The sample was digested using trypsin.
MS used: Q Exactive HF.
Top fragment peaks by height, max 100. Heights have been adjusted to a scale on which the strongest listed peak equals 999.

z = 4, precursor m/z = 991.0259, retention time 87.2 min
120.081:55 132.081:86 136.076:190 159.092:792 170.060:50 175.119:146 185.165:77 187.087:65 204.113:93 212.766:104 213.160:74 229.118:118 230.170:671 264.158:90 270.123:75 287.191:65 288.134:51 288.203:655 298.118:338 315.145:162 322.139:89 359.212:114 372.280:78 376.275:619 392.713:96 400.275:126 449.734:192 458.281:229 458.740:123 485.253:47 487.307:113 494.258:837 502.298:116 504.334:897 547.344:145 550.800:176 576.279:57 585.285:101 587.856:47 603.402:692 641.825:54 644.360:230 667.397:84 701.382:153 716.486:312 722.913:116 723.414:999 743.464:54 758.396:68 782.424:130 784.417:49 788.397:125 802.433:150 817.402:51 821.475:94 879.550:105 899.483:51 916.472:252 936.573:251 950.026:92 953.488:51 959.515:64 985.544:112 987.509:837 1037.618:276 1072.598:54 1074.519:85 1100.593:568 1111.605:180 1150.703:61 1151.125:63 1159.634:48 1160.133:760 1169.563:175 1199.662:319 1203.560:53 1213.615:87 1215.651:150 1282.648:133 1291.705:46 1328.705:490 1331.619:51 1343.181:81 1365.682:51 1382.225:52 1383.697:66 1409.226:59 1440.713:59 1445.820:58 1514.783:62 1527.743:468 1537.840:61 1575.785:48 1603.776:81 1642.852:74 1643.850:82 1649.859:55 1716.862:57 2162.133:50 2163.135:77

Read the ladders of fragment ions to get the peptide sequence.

A precursor at m/z 991.0259 with charge 4+ means a neutral mass of 3960.074 Da.

Beginning at water plus a proton (19.018), read the y ions from the C-terminus:
y1 376.275: +357.257 = K(+229.16)
y2 504.334: +128.059 = Q
y3 603.402: +99.068 = V
y4 716.486: +113.084 = L/I
y5 879.550: +163.064 = Y
y6 936.573: +57.023 = G
y7 1037.618: +101.045 = T
y8 1150.703: +113.085 = L/I
y? 1537.840: +387.137 = a gap of unknown composition
Step from the final y ion to the whole peptide (MH+): 2423.24 = a gap of unknown composition

b fragments, read from the N-terminus, starting with one proton (1.007):
b1 359.212: +358.205 = E with the terminal +229.16
b2 458.281: +99.069 = V
b3 644.360: +186.079 = W
b4 701.382: +57.022 = G
b5 802.433: +101.051 = T
b6 916.472: +114.039 = N
b7 987.509: +71.037 = A
b8 1100.593: +113.084 = L/I
b9 1199.662: +99.069 = V
b10 1328.705: +129.043 = E
b11 1514.783: +186.078 = W
b12 1642.852: +128.069 = Q

The complement of y 1537.840 lies 781.40 from b 1642.852: a gap of unknown composition

That gives [TMT6plex]-EVWGTNALVEWQ<gap 781.40><gap 387.137>LTGYLVQK[TMT6plex]; these steps do not settle the rest. Each L may be isoleucine.

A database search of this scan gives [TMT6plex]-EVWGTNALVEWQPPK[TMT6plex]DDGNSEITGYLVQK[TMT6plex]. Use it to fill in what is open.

781.40 Da is PPK[TMT6plex]DD, whose residues add up to 781.417.
387.137 Da is GNSE, whose residues add up to 387.139.
Peptide mass: 3960.088 Da (calculated).

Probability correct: 0.99
Peaks accounted for: immonium Y at 136.08, immonium W at 159.09, int LV-CO at 185.17, int LV at 213.16, int VE at 229.12, whole tag at 230.17, int WQ at 315.15, int TGY at 322.14, b_1 at 359.21, y_1 at 376.28, b_2 at 458.28, y_2-NH3 at 487.31, y_2 at 504.33, y_3 at 603.40, b_3 at 644.36, int PPK[TMT6plex]D at 667.40, b_4 at 701.38, y_4 at 716.49, int PPK[TMT6plex]DD at 782.42, b_5-H2O at 784.42, b_5 at 802.43, y_5 at 879.55, b_6 at 916.47, y_6 at 936.57, a_7 at 959.52, b_7 at 987.51, y_7 at 1037.62, a_8 at 1072.60, b_8 at 1100.59, y_16^2 at 1111.61, y_8 at 1150.70, y_17-H2O^2 at 1151.13, y_17^2 at 1160.13, b_9 at 1199.66, y_18-NH3^2 at 1215.65, b_10 at 1328.71, b_11 at 1514.78, y_12 at 1537.84, b_12 at 1642.85, b_12 iso1 at 1643.85